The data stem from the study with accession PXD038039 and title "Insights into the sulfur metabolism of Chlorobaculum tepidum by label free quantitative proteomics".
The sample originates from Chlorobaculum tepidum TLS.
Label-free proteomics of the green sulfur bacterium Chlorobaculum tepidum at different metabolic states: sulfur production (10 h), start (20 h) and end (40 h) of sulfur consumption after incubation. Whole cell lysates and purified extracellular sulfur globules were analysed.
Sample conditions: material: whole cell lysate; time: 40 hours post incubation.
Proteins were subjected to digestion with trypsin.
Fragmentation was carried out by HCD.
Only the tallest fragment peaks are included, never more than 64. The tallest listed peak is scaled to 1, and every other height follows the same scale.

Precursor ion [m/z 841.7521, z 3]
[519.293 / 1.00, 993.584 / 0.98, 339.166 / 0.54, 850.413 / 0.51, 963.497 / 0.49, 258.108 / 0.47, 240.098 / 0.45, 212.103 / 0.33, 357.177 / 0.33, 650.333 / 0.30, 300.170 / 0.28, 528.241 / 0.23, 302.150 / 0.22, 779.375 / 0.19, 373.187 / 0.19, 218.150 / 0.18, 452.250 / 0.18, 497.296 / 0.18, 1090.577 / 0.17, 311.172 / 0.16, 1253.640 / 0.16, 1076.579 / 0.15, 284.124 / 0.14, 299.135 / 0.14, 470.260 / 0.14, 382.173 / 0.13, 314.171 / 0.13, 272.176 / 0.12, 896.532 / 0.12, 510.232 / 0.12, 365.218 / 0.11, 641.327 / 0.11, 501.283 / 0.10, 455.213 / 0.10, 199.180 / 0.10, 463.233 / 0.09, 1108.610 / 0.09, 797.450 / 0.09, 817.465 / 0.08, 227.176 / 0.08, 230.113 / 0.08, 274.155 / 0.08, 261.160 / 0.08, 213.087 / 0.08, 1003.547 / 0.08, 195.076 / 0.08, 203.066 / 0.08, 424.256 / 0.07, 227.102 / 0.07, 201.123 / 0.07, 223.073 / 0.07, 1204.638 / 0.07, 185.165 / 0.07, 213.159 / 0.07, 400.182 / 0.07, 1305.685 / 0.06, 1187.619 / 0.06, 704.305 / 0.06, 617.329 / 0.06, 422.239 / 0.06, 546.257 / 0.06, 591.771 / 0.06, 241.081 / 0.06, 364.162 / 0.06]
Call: EQVLFSSEPNSTQIIAEMPGFAK, confident
Modified residues: none
Chemical formula: C112H175N27O37S
Error: -0.7 ppm
Intensity explained: 66%
Bonds covered: 15 of 22
Organism: Chlorobaculum tepidum
Observed mass: 2522.234 Da
Peaks accounted for:
185.165	int(VL-28)
199.180	int(II-28)
201.123	y2-17
212.103	int(PN)
213.159	int(VL)
218.150	y2
227.102	int(EP)
227.176	int(II)
230.113	a2
240.098	b2-18
241.081	b2-17
258.108	b2
261.160	int(LF)
299.135	int(PNS)
302.150	int(PGF)
314.171	int(IAE)
339.166	b3-18
357.177	b3
365.218	y3
373.187	int(PGFA)
400.182	int(PNST)
422.239	y4
452.250	b4-18
470.260	b4
519.293	y5
528.241	int(PNSTQ)
617.329	b5
641.327	int(PNSTQI)
650.333	y6
779.375	y7
850.413	y8
963.497	y9
1076.579	y10
1187.619	y11-17
1204.638	y11
1305.685	y12